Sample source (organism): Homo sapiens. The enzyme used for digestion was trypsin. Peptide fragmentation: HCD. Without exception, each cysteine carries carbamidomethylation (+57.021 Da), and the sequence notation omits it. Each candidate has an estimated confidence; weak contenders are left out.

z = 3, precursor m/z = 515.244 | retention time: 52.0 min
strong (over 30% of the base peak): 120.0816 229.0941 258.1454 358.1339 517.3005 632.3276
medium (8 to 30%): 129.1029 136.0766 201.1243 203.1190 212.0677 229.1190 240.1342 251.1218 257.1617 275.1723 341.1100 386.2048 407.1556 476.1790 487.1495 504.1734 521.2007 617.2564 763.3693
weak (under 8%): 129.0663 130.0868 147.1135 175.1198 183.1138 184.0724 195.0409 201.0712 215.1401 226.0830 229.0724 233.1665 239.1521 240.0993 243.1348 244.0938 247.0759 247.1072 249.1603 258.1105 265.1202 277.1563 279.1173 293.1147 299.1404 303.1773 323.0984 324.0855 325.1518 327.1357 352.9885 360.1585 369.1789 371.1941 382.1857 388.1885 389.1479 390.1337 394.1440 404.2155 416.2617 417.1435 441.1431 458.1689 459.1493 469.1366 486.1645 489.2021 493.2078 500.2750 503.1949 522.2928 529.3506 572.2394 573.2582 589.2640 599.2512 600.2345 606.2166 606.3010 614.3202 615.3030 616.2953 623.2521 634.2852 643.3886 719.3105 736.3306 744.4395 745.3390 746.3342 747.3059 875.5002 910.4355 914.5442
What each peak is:
| m/z | ion |
|---|---|
| 147.1135 | y1 +K |
| 275.1723 | y2 +Q |
| 404.2155 | y3 +E |
| 517.3005 | y4 +L |
| 632.3276 | y5 +D |
| 763.3693 | y6 +M |
| 382.1857 | y6²⁺ |
| 910.4355 | y7 +F |
| 229.0941 | b2 +NN |
| 358.1339 | b3 +E |
| 521.2007 | b4 +Y |
| 634.2852 | b5 +I |
| 129.1029 | y1-H2O |
| 130.0868 | y1-NH3 |
| 257.1617 | y2-H2O |
| 258.1454 | y2-NH3 |
| 386.2048 | y3-H2O |
| 500.2750 | y4-NH3 |
| 614.3202 | y5-H2O |
| 615.3030 | y5-NH3 |
| 212.0677 | b2-NH3 |
| 341.1100 | b3-NH3 |
| 503.1949 | b4-H2O |
| 504.1734 | b4-NH3 |
| 617.2564 | b5-NH3 |
| 493.2078 | a4 |
| 201.1243 | int DL-CO |
| 215.1401 | int LE-CO |
| 226.0830 | int NE-H2O |
| 229.1190 | int DL |
| 240.0993 | int EQ-H2O |
| 243.1348 | int LE |
| 244.0938 | int NE |
| 247.0759 | int MD |
| 249.1603 | int YI-CO |
| 251.1218 | int FM-CO |
| 258.1105 | int EQ |
| 265.1202 | int EY-CO |
| 277.1563 | int YI |
| 279.1173 | int FM |
| 293.1147 | int EY |
| 360.1585 | int MDL |
| 371.1941 | int LEQ |
| 389.1479 | int NEY-H2O |
| 394.1440 | int FMD |
| 407.1556 | int NEY |
| 489.2021 | int MDLE |
| 120.0816 | immonium F |
| 136.0766 | immonium Y |
Peptide call: NNEYIFMDLEQK
Est. probability: 99%
Calculated monoisotopic mass: 1542.7024 Da
Matched intensity: 76%
Cleavages seen: 10 of 11
Protein match: FERM domain-containing protein 1 (FRMD1, Q8N878)
Residues: 102-113
Organism: Homo sapiens
Precursor neutral mass: 1542.710 Da